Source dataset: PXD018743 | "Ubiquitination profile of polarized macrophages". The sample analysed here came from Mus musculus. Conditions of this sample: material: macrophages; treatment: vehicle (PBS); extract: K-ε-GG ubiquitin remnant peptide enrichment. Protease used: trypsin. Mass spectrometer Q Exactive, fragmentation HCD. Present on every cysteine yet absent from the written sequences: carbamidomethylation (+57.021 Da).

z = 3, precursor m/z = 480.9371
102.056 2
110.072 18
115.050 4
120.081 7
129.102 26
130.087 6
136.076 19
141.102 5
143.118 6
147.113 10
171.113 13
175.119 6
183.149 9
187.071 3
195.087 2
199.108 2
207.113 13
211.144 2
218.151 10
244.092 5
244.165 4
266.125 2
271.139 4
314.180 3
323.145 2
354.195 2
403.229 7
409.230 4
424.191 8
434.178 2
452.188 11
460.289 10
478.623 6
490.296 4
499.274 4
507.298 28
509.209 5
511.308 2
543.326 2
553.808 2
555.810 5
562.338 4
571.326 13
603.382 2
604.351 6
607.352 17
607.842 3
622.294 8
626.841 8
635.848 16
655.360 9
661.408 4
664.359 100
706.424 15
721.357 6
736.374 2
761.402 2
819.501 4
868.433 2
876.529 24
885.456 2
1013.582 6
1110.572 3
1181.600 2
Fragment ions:
147.113	y1+ +K
218.151	y2+ +A
460.289	y3+ +K[GG]
607.352	y4+ +F
706.424	y5+ +V
819.501	y6+ +I
876.529	y7+ +G
1013.582	y8+ +H
507.298	y8++
571.326	y10++ +GA
635.848	y11++ +E
664.359	y12++ +G
171.113	b2+ +IG
622.294	b7+
129.102	y1-H2O+
130.087	y1-NH3+
626.841	y11-H2O++
655.360	y12-H2O++
143.118	a2+
187.071	internal-GE
195.087	internal-HG
244.092	internal-GEG
266.125	internal-GAH
314.180	internal-K[GG]A
323.145	internal-GAHG
102.056	immonium E
110.072	immonium H
120.081	immonium F
Assignment: IGEGAHGIVFK[GG]AK - secure
Precursor mass error: +0.7 ppm; Matched intensity: 69%; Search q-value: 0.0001; Source protein: Cyclin-dependent kinase 20 (Cdk20, Q9JHU3); Position in protein: 10-22; Protein's organism: Mus musculus; Precursor neutral mass: 1439.789 Da